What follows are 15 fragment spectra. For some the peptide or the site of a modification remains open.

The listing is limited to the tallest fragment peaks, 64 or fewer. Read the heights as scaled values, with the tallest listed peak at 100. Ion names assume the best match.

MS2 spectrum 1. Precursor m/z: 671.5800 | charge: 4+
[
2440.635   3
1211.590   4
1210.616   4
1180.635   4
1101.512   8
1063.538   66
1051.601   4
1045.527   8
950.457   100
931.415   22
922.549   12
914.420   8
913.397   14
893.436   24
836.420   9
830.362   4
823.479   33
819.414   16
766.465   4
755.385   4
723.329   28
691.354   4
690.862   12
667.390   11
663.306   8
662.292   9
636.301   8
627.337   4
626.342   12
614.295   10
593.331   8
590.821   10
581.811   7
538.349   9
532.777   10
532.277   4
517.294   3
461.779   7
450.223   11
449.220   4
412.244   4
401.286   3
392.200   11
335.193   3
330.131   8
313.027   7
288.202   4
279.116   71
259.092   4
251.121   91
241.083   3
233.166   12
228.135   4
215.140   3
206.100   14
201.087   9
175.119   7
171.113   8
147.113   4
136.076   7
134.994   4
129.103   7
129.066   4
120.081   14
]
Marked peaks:
147.113: y1+
335.193: y3+
450.223: y4+
636.301: y5+
723.329: y6+
836.420: y7+
893.436: y8+
950.457: y9+
1063.538: y10+
532.277: y10++
1210.616: y11+
1045.527: y10-H2O+
755.385: y14-NH3++
663.306: b12-NH3++
129.103: a1+
228.135: int IGG
392.200: int MFI
449.220: int MFIG
120.081: immonium F
Hits: {"[+43.0058]-INASKNQQDDGKMFIGGLSWDTSK": "fairly confident, 85%"}
Modifications: carbamylation on the N-terminus; Calculated mass: 2682.2708 Da; Mass error: +7.5 ppm; Residues whose order the peaks leave open: I1-M13, T22-S23

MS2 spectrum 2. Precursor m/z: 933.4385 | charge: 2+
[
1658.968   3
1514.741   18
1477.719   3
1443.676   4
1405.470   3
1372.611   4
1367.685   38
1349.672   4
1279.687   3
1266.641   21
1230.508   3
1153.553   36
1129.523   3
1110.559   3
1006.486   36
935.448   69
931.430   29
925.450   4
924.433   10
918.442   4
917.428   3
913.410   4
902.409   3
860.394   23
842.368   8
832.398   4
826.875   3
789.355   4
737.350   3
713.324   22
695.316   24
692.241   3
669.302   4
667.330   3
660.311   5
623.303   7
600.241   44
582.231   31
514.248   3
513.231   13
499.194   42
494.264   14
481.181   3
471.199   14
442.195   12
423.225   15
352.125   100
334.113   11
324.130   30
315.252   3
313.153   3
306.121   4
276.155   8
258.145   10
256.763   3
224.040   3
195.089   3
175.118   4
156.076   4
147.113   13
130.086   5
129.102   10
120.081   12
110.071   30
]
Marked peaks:
147.113: y1+
276.155: y2+
423.225: y3+
494.264: y4+
623.303: y5+
737.350: y6+
935.448: y8+
1006.486: y9+
1153.553: y10+
1266.641: y11+
1367.685: y12+
1514.741: y13+
352.125: b3+
499.194: b4+
600.241: b5+
713.324: b6+
860.394: b7+
931.430: b8+
1129.523: b10+
1372.611: b12+
129.102: y1-H2O+
130.086: y1-NH3+
258.145: y2-H2O+
917.428: y8-H2O+
1349.672: y12-H2O+
334.113: b3-H2O+
481.181: b4-H2O+
582.231: b5-H2O+
695.316: b6-H2O+
913.410: b8-H2O+
324.130: a3+
471.199: a4+
832.398: a7+
924.433: p-H2O++
195.089: int GH
313.153: int PTN
442.195: int PTNE
513.231: int PTNEA
110.071: immonium H
120.081: immonium F
Hits: {"[+42.0106]-DGHFTLFAPTNEAFEK": "confident, 99%"}
Modifications: acetylation on the N-terminus; Calculated mass: 1864.8632 Da; Mass error: -0.4 ppm; Residues whose order the peaks leave open: D1-H3, P9-T10

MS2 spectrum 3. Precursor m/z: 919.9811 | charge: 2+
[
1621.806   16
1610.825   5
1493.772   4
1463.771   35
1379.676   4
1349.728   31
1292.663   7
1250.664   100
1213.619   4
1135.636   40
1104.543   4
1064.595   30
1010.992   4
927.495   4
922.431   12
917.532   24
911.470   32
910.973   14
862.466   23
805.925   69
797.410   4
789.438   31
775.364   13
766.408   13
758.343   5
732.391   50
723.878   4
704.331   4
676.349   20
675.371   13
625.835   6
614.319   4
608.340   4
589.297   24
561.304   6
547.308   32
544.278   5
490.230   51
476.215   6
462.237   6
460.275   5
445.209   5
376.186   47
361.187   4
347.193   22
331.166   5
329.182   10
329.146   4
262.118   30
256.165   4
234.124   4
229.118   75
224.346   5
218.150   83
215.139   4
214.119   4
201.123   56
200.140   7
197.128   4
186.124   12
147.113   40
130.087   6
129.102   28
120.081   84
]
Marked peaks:
147.113: y1+
218.150: y2+
347.193: y3+
460.275: y4+
547.308: y5+
676.349: y6+
789.438: y7+
917.532: y8+
1064.595: y9+
1135.636: y10+
1250.664: y11+
625.835: y11++
1349.728: y12+
675.371: y12++
1463.771: y13+
732.391: y13++
1610.825: y14+
805.925: y14++
862.466: y15++
229.118: b2+
376.186: b3+
490.230: b4+
589.297: b5+
704.331: b6+
775.364: b7+
922.431: b8+
1292.663: b11+
1379.676: b12+
1621.806: b14+
129.102: y1-H2O+
130.087: y1-NH3+
200.140: y2-H2O+
329.182: y3-H2O+
723.878: y13-NH3++
797.410: y14-NH3++
758.343: b7-NH3+
201.123: a2+
462.237: a4+
561.304: a5+
910.973: p-H2O++
911.470: p-NH3++
186.124: int NV-CO
214.119: int NV
234.124: int FN-CO
262.118: int FN
329.146: int NVD
361.187: int FNV
476.215: int FNVD
120.081: immonium F
Hits: {"DLFNVDAFKLESLEAK": "confident, 99%"}
Modifications: none; Calculated mass: 1837.9462 Da; Mass error: +0.8 ppm; Residues whose order the peaks leave open: none

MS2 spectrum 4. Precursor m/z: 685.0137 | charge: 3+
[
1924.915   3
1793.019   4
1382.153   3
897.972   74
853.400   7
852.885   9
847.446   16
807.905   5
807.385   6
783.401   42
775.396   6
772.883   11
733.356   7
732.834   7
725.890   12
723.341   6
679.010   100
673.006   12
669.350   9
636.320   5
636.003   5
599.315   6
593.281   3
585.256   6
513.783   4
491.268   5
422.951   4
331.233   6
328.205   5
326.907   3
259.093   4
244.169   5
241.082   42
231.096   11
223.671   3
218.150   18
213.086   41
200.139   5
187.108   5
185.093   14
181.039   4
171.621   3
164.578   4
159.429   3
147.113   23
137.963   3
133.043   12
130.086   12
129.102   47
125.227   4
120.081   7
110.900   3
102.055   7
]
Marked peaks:
147.113: y1+
218.150: y2+
331.233: y3+
491.268: y4+
669.350: y11++
725.890: y12++
783.401: y13++
847.446: y14++
897.972: y15++
259.093: b2+
129.102: y1-H2O+
130.086: y1-NH3+
200.139: y2-H2O+
241.082: b2-H2O+
585.256: b5-H2O+
723.341: b12-H2O++
772.883: b13-H2O++
853.400: b14-NH3++
102.055: a1+
231.096: a2+
679.010: p-H2O+++
120.081: immonium F
133.043: immonium C(cam)
Hits: {"[+42.0106]-SETKDLLFRDDTVC[+57.0215]LAK": "confident, 99%"}
Modifications: acetylation on the N-terminus and carbamidomethylation on C14; Calculated mass: 2052.0198 Da; Mass error: -0.2 ppm; Residues whose order the peaks leave open: S1-E2, L7-V13

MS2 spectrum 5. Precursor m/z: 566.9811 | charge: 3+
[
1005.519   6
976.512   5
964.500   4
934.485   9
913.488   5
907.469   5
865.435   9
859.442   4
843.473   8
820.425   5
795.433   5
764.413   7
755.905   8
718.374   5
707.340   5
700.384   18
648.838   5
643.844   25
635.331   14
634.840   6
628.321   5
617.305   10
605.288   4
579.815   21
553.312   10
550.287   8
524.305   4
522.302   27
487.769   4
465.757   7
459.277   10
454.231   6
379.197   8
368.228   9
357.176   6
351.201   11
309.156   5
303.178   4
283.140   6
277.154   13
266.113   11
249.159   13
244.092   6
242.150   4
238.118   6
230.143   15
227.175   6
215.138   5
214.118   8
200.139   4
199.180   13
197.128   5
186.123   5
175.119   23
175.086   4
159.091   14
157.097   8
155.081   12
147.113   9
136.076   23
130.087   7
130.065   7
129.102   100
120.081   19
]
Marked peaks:
175.119: y1+
459.277: y3+
230.143: y3++
465.757: y8++
522.302: y9++
579.815: y10++
643.844: y11++
700.384: y12++
764.413: y13++
628.321: y5-NH3+
913.488: y8-NH3+
634.840: y11-H2O++
635.331: y11-NH3++
755.905: y13-NH3++
283.140: b2-NH3+
357.176: int LQD
Hits: {"[+43.0058]-KQLQDIATLADQRR": "confident, 98%"}
Modifications: carbamylation on the N-terminus; Calculated mass: 1697.9173 Da; Mass error: +2.5 ppm; Residues whose order the peaks leave open: A7-D11, Q12-R13

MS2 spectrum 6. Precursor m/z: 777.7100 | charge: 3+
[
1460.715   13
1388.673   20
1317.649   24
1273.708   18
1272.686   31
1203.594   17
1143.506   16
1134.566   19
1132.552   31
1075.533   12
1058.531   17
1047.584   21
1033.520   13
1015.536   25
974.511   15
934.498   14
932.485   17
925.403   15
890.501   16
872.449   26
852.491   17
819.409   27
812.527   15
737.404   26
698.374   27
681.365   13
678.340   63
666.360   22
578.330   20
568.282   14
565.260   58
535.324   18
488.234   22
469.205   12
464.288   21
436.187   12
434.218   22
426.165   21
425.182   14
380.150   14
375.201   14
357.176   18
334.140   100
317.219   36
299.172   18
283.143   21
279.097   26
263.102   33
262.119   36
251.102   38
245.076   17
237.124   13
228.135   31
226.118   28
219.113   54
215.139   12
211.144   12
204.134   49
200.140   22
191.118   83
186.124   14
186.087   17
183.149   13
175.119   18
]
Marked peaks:
204.134: y2+
317.219: y3+
464.288: y4+
535.324: y5+
666.360: y6+
737.404: y7+
1075.533: y10+
1132.552: y11+
1203.594: y12+
1317.649: y13+
1388.673: y14+
219.113: b2+
334.140: b3+
186.124: y2-H2O+
925.403: b8-NH3+
191.118: a2+
299.172: int NLA
375.201: int FNL
425.182: int YFN
426.165: int FDY
Hits: {"AFDYFNLAANAGNSHAMAFLGK as its M+1 isotope": "fairly confident, 90%"}
Modifications: none; Calculated mass: 2329.0950 Da; Residues whose order the peaks leave open: A1-F2, Y4-A8, N13-H15, G21-K22

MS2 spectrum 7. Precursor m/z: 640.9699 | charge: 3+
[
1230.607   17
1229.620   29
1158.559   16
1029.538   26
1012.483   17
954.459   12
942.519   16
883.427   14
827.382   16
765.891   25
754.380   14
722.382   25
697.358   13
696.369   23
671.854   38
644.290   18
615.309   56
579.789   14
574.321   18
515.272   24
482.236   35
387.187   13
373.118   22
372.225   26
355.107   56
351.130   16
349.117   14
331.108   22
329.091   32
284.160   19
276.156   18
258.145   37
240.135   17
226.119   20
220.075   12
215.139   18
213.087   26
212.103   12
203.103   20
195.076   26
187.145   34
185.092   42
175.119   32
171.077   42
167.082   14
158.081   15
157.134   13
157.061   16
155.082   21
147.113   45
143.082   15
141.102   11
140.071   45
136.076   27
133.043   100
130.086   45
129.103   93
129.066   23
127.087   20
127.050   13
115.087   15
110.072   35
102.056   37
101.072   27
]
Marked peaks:
147.113: y1+
276.156: y2+
574.321: y5+
1029.538: y9+
515.272: y9++
1158.559: y10+
579.789: y10++
1229.620: y11+
615.309: y11++
671.854: y12++
722.382: y13++
765.891: y14++
129.103: y1-H2O+
130.086: y1-NH3+
258.145: y2-H2O+
387.187: y3-NH3+
213.087: b2-H2O+
373.118: b3-H2O+
102.056: a1+
203.103: a2+
331.108: int TC[+57.0215]S-H2O
349.117: int TC[+57.0215]S
101.072: immonium Q
133.043: immonium C(cam)
Hits: {"ETC[+57.0215]STLAESPRN[+0.9840]GLQEK": "fairly confident, 95%"}
Modifications: carbamidomethylation on C3 and deamidation on N12; Calculated mass: 1919.8895 Da; Mass error: -0.8 ppm; Residues whose order the peaks leave open: E1-C3, S9-N12, G13-Q15

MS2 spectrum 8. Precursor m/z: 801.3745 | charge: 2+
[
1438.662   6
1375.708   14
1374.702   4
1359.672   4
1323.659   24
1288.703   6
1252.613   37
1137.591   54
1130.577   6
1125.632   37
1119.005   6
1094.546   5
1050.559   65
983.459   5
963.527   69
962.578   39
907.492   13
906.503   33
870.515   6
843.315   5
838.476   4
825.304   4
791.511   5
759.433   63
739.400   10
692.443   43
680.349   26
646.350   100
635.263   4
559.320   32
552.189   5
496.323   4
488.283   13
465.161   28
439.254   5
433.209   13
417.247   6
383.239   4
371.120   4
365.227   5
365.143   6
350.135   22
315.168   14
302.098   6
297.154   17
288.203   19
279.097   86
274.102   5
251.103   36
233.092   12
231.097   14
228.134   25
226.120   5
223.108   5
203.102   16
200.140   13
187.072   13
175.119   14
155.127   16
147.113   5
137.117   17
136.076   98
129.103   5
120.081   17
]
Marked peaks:
175.119: y1+
288.203: y2+
417.247: y3+
488.283: y4+
559.320: y5+
646.350: y6+
759.433: y7+
906.503: y8+
963.527: y9+
1050.559: y10+
1137.591: y11+
1252.613: y12+
1323.659: y13+
279.097: b2+
350.135: b3+
465.161: b4+
552.189: b5+
843.315: b8+
825.304: b8-H2O+
251.103: a2+
187.072: int DA
274.102: int ADS
302.098: int DAD
120.081: immonium F
136.076: immonium Y
Hits: {"YDADSSGFISAAELR": "confident, 99%"}
Modifications: none; Calculated mass: 1600.7369 Da; Mass error: -1.5 ppm; Residues whose order the peaks leave open: Y1-D2

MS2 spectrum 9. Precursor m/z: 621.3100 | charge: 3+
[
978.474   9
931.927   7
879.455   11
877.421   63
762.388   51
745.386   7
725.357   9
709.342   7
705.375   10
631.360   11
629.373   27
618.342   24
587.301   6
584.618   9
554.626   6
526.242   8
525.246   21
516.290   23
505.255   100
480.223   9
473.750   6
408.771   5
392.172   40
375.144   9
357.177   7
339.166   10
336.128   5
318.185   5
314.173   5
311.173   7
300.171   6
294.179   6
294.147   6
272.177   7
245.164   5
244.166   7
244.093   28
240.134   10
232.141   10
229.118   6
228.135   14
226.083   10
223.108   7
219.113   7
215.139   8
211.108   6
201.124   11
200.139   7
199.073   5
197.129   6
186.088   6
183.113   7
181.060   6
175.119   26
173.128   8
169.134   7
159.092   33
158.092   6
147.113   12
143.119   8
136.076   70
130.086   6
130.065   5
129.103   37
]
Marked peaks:
175.119: y1+
232.141: y2+
392.172: y3+
505.255: y4+
618.342: y5+
705.375: y6+
762.388: y7+
877.421: y8+
978.474: y9+
244.093: b2+
357.177: b3+
158.092: y1-NH3+
375.144: y3-NH3+
226.083: b2-H2O+
339.166: b3-H2O+
525.246: b4-H2O+
173.128: int SI-CO
183.113: int SI-H2O
197.129: int LT-H2O
200.139: int NL-CO
201.124: int SI
215.139: int LT
228.135: int NL
229.118: int LN[+0.9840]
272.177: int LW-CO
300.171: int LW
159.092: immonium W
Hits: {"ENLWLN[+0.9840]LTDGSILC[+57.0215]GR": "fairly confident, 95%"}
Modifications: deamidation on N6 and carbamidomethylation on C14; Calculated mass: 1860.9040 Da; Mass error: +2.2 ppm; Residues whose order the peaks leave open: E1-N2, W4-L7

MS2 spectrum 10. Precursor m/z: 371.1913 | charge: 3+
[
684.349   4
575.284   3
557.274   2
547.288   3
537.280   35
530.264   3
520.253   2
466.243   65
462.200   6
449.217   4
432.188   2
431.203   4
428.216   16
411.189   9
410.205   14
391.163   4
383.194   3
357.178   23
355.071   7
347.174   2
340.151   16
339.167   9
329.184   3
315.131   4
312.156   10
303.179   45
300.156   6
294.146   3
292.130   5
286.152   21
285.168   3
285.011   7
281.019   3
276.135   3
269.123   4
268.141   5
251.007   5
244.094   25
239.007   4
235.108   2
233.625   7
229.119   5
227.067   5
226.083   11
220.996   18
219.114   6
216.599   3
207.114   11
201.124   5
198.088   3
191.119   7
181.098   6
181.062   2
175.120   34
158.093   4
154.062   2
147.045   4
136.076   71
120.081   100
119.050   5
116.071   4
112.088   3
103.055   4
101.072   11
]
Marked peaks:
175.120: y1+
303.179: y2+
466.243: y3+
233.625: y3++
537.280: y4+
684.349: y5+
244.094: b2+
357.178: b3+
428.216: b4+
575.284: b5+
158.093: y1-NH3+
285.168: y2-H2O+
286.152: y2-NH3+
449.217: y3-NH3+
520.253: y4-NH3+
226.083: b2-H2O+
227.067: b2-NH3+
339.167: b3-H2O+
340.151: b3-NH3+
410.205: b4-H2O+
411.189: b4-NH3+
557.274: b5-H2O+
101.072: a1+
329.184: a3+
547.288: a5+
191.119: int AF-CO
201.124: int DI-CO
207.114: int AY-CO
219.114: int AF
229.119: int DI
235.108: int AY
292.130: int YQ
300.156: int DIA
112.088: immonium R-NH3
120.081: immonium F
136.076: immonium Y
Hits: {"QDIAFAYQR": "confident, 99%"}
Modifications: none; Calculated mass: 1110.5458 Da; Mass error: +5.6 ppm; Residues whose order the peaks leave open: Q1-D2

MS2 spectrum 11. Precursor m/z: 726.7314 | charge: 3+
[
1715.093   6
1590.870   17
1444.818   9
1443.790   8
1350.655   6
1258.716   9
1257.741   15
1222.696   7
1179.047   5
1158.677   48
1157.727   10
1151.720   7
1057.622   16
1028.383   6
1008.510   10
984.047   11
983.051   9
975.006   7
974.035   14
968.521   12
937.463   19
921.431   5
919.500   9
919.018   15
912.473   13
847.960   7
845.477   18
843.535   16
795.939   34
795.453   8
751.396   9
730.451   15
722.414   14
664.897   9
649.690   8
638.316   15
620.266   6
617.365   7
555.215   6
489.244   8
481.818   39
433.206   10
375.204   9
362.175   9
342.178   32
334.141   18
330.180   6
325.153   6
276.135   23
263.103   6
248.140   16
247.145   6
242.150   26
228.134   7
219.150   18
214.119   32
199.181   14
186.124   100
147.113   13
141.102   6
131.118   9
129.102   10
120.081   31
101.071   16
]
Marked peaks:
147.113: y1+
617.365: y5+
730.451: y6+
843.535: y7+
1057.622: y9+
1158.677: y10+
1257.741: y11+
664.897: y12++
1443.790: y13+
722.414: y13++
1590.870: y14+
795.939: y14++
919.018: y16++
983.051: y17++
214.119: b2+
342.178: b3+
489.244: b4+
921.431: b8+
845.477: b15++
129.102: y1-H2O+
974.035: y17-H2O++
325.153: b3-NH3+
186.124: a2+
219.150: int FV-CO
228.134: int VQ
247.145: int FV
248.140: int QF-CO
263.103: int FD
276.135: int QF
334.141: int FDA
362.175: int VFD
375.204: int VQF
433.206: int VFDA
101.071: immonium Q
120.081: immonium F
Hits: {"NVQFVFDAVTDVIIKN[+0.9840]NLK": "leaning, 65%", "NVQFVFDAVTDVIIKNN[+0.9840]LK": "doubtful, 30%"}
The peaks do not settle the modification site.

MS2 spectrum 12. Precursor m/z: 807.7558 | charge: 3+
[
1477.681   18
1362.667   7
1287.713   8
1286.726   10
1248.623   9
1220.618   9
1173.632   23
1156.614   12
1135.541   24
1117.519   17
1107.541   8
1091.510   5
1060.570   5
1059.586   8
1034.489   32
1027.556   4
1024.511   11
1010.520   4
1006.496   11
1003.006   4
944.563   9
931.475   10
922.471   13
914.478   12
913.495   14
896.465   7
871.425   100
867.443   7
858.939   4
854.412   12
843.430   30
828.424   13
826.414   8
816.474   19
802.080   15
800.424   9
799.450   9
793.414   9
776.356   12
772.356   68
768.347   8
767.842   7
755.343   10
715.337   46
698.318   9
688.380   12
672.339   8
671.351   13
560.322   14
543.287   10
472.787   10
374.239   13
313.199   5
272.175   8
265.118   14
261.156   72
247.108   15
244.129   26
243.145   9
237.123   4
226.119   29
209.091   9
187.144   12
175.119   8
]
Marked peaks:
261.156: y2+
374.239: y3+
560.322: y4+
688.380: y5+
816.474: y6+
944.563: y7+
472.787: y7++
1059.586: y8+
1173.632: y9+
1286.726: y10+
313.199: b2+
543.287: b4+
715.337: b6+
772.356: b7+
871.425: b8+
1034.489: b9+
1135.541: b10+
1248.623: b11+
1362.667: b12+
1477.681: b13+
867.443: b15++
931.475: b16++
1024.511: b17++
243.145: y2-H2O+
244.129: y2-NH3+
671.351: y5-NH3+
799.450: y6-NH3+
1156.614: y9-NH3+
698.318: b6-NH3+
1117.519: b10-H2O+
858.939: b15-NH3++
922.471: b16-H2O++
843.430: a8+
1006.496: a9+
1107.541: a10+
1220.618: a11+
802.080: p-NH3+++
237.123: int YT-CO
247.108: int YT-H2O
265.118: int YT
Hits: {"[+43.0058]-LRTEGDGVYTLNDKKQWINK": "confident, 99%"}
Modifications: carbamylation on the N-terminus; Calculated mass: 2420.2448 Da; Mass error: +0.3 ppm; Residues whose order the peaks leave open: L1-R2, T3-E4, G5-D6, N19-K20

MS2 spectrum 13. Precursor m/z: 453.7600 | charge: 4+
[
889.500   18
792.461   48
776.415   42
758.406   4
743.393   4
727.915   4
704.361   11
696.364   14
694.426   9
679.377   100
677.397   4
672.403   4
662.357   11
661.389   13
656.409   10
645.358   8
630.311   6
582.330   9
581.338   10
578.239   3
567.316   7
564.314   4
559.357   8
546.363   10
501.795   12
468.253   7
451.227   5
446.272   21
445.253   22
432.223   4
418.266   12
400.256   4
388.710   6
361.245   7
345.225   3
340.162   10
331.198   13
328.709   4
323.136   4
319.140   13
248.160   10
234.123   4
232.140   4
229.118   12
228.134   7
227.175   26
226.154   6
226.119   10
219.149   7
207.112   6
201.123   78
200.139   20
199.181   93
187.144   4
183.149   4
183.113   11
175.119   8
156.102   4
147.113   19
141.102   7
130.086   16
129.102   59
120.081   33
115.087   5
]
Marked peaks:
147.113: y1+
361.245: y3+
418.266: y4+
546.363: y5+
661.389: y6+
331.198: y6++
776.415: y7+
388.710: y7++
889.500: y8+
445.253: y8++
501.795: y9++
727.915: y13++
229.118: b2+
582.330: b5+
696.364: b6+
129.102: y1-H2O+
130.086: y1-NH3+
400.256: y4-H2O+
758.406: y7-H2O+
564.314: b5-H2O+
567.316: b10-NH3++
201.123: a2+
199.181: int LL-CO
200.139: int NL-CO
226.119: int PQ
226.154: int KP
227.175: int LL
228.134: int NL
340.162: int PQN
468.253: int KPQN
Hits: {"DLKPQNLLIDDKGTIK as its M+1 isotope": "fairly confident, 85%"}
Modifications: none; Calculated mass: 1810.0200 Da; Residues whose order the peaks leave open: D1-L2, P4-Q5, T14-I15

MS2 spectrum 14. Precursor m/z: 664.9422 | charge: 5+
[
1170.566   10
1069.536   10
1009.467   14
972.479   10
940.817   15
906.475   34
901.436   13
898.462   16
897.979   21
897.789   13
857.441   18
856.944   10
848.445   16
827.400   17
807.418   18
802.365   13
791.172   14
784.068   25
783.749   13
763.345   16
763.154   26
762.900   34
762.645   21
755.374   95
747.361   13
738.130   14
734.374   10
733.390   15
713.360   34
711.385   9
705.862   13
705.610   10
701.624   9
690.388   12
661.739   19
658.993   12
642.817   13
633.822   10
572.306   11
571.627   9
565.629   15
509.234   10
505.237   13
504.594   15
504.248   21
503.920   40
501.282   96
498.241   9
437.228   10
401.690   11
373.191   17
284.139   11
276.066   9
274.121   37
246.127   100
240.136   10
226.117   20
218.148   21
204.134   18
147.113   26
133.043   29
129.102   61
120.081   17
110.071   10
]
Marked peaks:
147.113: y1+
218.148: y2+
501.282: y4+
713.360: y6+
827.400: y7+
1069.536: y10+
642.817: y12++
755.374: y14++
503.920: y14+++
658.993: y18+++
783.749: y21+++
807.418: y22+++
897.789: y25+++
274.121: b2+
373.191: b3+
802.365: b7+
401.690: b7++
901.436: b8+
972.479: b9+
856.944: b15++
571.627: b15+++
906.475: b16++
940.817: b26+++
129.102: y1-H2O+
498.241: y9-NH3++
633.822: y12-H2O++
733.390: b13-H2O++
897.979: b16-NH3++
133.043: a1+
246.127: a2+
226.117: int PQ
284.139: int PW
110.071: immonium H
120.081: immonium F
857.441: b15++ iso1
Hits: {"C[+57.0215]LVEKGDVAFVKHQTVPQNTGGKNPDPWAK": "confident, 99%"}
Modifications: carbamidomethylation on C1; Calculated mass: 3319.6772 Da; Mass error: -0.8 ppm; Residues whose order the peaks leave open: C1-L2, E4-K5, G6-D7, F10-K12, H13-T15, P17-Q18, N19-T20, G21-K23, P25-D26, P27-W28

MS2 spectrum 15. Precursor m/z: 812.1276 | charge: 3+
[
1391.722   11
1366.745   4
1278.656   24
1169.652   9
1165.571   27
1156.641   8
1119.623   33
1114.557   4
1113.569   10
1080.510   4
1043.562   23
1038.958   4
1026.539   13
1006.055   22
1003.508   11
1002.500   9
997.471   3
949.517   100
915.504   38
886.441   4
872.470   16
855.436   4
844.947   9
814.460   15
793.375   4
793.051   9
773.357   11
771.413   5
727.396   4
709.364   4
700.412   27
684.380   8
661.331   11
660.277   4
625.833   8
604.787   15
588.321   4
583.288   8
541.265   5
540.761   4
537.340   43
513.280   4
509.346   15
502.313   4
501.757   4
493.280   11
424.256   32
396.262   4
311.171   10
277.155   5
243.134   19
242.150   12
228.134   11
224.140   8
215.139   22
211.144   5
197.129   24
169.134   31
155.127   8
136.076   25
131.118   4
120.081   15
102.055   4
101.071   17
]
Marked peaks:
588.321: y7+
872.470: y11+
493.280: y12++
1366.745: y17+
727.396: y18++
949.517: y22++
1006.055: y23++
1119.623: y26++
197.129: b2+
311.171: b4+
424.256: b5+
537.340: b6+
684.380: y8-NH3+
855.436: y11-NH3+
169.134: a2+
396.262: a5+
509.346: a6+
211.144: int LP
228.134: int GGL
120.081: immonium F
Hits: {"PVGGLLPLFSSPAGGVLGGGLGGGGGRK": "fairly confident, 90%"}
Modifications: none; Calculated mass: 2433.3492 Da; Mass error: +4.8 ppm; Residues whose order the peaks leave open: P1-V2, P7-S10, P12-V16, G18-L21, G22-K28

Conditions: The analysed material came from Homo sapiens. enzyme=trypsin. Fragmentation technique: HCD.